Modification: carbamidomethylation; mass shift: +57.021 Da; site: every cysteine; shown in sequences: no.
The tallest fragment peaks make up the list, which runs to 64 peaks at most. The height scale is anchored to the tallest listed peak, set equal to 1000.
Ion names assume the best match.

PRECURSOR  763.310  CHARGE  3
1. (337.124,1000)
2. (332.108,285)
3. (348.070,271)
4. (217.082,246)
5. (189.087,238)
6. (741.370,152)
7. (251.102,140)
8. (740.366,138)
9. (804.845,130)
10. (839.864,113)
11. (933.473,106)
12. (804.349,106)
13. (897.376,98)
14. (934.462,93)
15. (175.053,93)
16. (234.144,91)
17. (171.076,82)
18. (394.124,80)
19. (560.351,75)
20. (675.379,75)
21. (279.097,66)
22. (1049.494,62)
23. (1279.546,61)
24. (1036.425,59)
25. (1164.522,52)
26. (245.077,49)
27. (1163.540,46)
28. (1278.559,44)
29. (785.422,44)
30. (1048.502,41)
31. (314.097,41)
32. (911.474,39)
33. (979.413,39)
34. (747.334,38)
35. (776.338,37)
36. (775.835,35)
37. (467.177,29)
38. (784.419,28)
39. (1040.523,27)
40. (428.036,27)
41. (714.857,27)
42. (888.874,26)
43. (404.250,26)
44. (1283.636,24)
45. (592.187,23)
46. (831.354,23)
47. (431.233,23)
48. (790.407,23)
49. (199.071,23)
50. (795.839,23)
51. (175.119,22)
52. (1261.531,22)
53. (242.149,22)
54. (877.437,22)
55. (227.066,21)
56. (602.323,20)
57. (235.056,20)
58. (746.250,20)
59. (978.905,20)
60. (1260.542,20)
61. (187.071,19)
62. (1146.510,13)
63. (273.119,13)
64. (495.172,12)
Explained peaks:
mz,ion
332.108,b3
217.082,b2
189.087,a2
804.845,y16++ 13C
839.864,y17++
933.473,y9
804.349,y16++
897.376,y18++
234.144,y2
394.124,DYD internal
560.351,y5
675.379,y6
1036.425,y20++
1163.540,y11
1278.559,y12
1048.502,y10
314.097,b3-H2O
979.413,y19++ 13C
747.334,y14++
776.338,y15++ 13C
775.835,y15++
467.177,a4
888.874,y18-NH3++
404.250,y4
592.187,b5-H2O
831.354,y17-NH3++
199.071,b2-H2O
795.839,y16-NH3++
1261.531,y12-NH3
978.905,y19++
1260.542,y12-H2O
1146.510,y11-NH3
273.119,GSQ internal
495.172,b4
Rank 1: SEDYDAGGSQDDDGSNDRGISK
Match confidence: 0.99
Modifications: none
Molecular formula: C88H134N28O44
Backbone bonds with an ion: 15 of 21
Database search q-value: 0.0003
Order not shown by the fragments: S1-E2, S9-Q10, G14-N16, G19-I20, S21-K22

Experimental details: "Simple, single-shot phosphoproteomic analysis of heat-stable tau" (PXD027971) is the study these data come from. The study covers Macaca mulatta and Rattus norvegicus. Experimental condition: material: dorsolateral prefrontal cortex; time: 19.5 years of age; age group: aged, low tau phosphorylation; extract: heat-stable fraction, TiO2 phosphopeptide enrichment. Protease for the digest: trypsin. These spectra were measured on Q Exactive.